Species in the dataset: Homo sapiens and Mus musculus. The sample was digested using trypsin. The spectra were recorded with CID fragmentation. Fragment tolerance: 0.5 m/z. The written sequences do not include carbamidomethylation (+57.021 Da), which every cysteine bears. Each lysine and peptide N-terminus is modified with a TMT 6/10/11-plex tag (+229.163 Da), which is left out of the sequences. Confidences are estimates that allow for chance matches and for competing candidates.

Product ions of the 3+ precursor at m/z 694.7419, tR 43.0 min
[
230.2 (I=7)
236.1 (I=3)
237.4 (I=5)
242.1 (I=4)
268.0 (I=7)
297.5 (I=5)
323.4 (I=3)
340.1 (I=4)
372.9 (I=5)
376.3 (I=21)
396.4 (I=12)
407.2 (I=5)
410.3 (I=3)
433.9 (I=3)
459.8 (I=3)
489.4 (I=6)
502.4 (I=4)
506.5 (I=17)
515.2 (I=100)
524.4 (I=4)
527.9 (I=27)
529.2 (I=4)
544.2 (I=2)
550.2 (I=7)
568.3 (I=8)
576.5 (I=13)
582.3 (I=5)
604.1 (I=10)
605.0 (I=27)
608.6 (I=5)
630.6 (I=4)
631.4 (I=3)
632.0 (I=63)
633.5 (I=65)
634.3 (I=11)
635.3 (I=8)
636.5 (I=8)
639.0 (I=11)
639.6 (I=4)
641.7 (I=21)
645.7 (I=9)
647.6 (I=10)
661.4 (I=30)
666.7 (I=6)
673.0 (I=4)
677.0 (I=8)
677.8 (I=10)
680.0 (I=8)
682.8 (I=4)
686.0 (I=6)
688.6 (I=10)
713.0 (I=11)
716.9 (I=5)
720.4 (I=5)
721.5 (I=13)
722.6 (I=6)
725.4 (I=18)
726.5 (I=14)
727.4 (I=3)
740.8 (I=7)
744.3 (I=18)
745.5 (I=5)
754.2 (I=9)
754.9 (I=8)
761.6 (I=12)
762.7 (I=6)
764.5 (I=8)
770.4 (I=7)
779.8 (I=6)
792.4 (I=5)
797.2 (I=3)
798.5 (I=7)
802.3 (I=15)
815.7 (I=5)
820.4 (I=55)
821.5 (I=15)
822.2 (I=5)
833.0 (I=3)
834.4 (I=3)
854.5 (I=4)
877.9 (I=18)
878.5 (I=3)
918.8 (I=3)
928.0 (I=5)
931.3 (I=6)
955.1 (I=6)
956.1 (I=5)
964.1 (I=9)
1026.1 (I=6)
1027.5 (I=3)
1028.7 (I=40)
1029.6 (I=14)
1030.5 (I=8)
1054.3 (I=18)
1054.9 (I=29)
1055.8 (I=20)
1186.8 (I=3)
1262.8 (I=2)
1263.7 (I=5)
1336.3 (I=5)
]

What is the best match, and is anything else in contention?
- VYQTVPHPGIQGSLK | very strong

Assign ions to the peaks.
376.3 [y1], 489.4 [y2], 515.2 [y8^2], 527.9 [b7^2], 576.5 [y3], 605.0 [b9^2], 632.0 [y10^2], 633.5 [y4], 634.3 [y4 13C], 661.4 [b10^2], 721.5 [b4], 722.6 [b4 13C], 725.4 [b11^2], 754.2 [b12^2], 761.6 [y5], 762.7 [y5 13C], 820.4 [b5], 821.5 [b5 13C], 877.9 [y14^2], 1028.7 [y8], 1029.6 [y8 13C], 1262.8 [y10]

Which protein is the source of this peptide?
Uroporphyrinogen-III synthase (Uros, P51163, Mus musculus), residues 167 to 181.

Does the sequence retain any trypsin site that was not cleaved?
Count: 0.

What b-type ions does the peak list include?
b4, b5, b7, b9, b10, b11 and b12.

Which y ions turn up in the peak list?
y1, y2, y3, y4, y5, y8, y10 and y14.